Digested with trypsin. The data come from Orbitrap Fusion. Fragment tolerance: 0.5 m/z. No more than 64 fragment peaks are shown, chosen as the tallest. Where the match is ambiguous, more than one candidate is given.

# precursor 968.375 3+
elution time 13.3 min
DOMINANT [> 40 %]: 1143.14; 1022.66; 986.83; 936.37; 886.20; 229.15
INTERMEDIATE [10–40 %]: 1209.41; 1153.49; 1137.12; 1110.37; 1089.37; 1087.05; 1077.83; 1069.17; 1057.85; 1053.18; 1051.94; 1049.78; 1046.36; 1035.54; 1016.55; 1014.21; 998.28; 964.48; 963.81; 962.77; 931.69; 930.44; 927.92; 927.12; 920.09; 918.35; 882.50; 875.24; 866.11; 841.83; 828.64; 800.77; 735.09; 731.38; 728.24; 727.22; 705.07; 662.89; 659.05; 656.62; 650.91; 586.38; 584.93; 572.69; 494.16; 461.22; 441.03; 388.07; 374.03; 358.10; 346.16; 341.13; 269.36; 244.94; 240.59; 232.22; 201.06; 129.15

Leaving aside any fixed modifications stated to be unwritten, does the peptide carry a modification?
Nope.

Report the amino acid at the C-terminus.
Lysine, i.e. K.

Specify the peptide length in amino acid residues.
Residue count: 26.

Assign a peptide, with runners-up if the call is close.
LDEEDEEATTNGDGDHEPEDEDDAQK
P(correct): 99%
Not ruled out: none

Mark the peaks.
346.16 [y3] | 461.22 [y4] | 1046.36 [y9] | 828.64 [y15²⁺] | 886.20 [y16²⁺] | 936.37 [y17²⁺] | 986.83 [y18²⁺] | 1022.66 [y19²⁺] | 1087.05 [y20²⁺] | 1209.41 [y22²⁺] | 229.15 [b2] | 358.10 [b3] | 731.38 [b6] | 201.06 [a2]

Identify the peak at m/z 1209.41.
The m/z 1209.41 peak is y22²⁺, meaning the last 22 residues (DEEATTNGDGDHEPEDEDDAQK), charge 2+.

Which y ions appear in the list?
y3, y4, y9, y15, y16, y17, y18, y19, y20 and y22.

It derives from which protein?
MOG interacting and ectopic P-granules protein 1 (CG42245-RA, Q3KN57, Drosophila melanogaster), residues 131 to 156; number of other genes with the same peptide: 1.